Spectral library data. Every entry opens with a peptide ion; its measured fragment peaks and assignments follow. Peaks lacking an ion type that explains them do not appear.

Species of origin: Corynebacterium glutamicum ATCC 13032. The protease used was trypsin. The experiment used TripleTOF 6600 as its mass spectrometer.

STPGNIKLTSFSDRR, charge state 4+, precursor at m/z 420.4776
120.083 409 Imm-F
161.093 768 a(2)
175.120 999 y(1)
189.089 507 b(2)
269.126 627 internal PGN
286.134 190 b(3)
313.212 137 y(2)-H2O
314.193 306 y(2)-NH3
331.217 512 y(2)
384.196 138 y(6)++
491.261 404 y(8)++
663.328 240 y(5)-NH3
851.403 342 y(7)-NH3
868.422 171 y(7)
1393.774 240 y(12)
Estimated probability: 99%